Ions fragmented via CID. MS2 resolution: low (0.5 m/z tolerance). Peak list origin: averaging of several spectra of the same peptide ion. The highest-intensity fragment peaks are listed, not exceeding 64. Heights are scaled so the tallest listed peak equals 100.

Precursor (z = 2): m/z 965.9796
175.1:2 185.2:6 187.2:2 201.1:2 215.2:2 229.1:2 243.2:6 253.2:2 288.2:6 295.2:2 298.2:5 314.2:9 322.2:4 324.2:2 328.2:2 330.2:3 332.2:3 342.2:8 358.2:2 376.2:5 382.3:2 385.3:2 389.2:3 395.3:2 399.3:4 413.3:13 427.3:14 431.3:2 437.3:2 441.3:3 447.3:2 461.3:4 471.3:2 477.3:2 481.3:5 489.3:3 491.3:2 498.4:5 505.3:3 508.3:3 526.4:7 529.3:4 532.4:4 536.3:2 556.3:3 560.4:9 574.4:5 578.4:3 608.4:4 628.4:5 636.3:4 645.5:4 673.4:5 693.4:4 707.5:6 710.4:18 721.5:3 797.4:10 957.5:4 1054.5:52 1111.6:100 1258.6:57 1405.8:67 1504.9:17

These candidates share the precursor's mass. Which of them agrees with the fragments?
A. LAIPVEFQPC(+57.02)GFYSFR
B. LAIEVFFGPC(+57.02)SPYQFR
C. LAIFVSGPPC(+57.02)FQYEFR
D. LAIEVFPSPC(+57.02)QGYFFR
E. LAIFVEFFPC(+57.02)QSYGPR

The answer is B. Count the b and y ions that match: 5 for A, 16 for B, 4 for C, 10 for D and 8 for E.

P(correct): 99%
Annotation:
175.1  y1+
322.2  y2+
710.4  y5+
797.4  y6+
1054.5  y8+
1111.6  y9+
556.3  y9++
1258.6  y10+
1405.8  y11+
1504.9  y12+
185.2  b2+
298.2  b3+
427.3  b4+
526.4  b5+
673.4  b6+
693.4  y5-NH3+
508.3  b5-H2O+
399.3  a4+
498.4  a5+
645.5  a6+